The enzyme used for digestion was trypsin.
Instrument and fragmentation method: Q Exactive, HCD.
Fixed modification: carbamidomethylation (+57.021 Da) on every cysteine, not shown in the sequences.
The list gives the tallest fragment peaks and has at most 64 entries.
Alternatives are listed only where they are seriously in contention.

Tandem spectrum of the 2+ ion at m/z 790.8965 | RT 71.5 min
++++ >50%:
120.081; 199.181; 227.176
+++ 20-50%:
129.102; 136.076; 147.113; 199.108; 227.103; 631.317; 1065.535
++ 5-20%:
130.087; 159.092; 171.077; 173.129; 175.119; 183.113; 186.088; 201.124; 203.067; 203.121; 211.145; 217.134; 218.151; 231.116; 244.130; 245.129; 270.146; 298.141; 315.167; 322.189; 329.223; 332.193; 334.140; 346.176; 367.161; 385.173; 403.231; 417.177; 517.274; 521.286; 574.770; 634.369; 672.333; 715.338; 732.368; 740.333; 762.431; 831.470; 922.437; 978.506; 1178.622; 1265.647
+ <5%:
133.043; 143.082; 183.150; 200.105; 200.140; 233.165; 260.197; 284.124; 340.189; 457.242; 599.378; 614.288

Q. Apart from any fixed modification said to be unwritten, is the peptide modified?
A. No, there is none to report.

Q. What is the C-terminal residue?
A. Arginine [R].

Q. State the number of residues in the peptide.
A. It contains 14 residues.

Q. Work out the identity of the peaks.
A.
175.119 → y1 +R
322.189 → y2 +F
521.286 → y4 +AQ
634.369 → y5 +L
762.431 → y6 +Q
978.506 → y8 +SE
1065.535 → y9 +S
1178.622 → y10 +I
1265.647 → y11 +S
203.067 → b2 +DS
298.141 → b3-18
385.173 → b4-18
120.081 → immonium F

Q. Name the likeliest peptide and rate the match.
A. DSISISSEQLAQFR [90%]

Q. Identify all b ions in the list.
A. b2.

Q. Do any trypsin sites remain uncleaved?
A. Count: 0.

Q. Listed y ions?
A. y1, y2, y4, y5, y6, y8, y9, y10 and y11.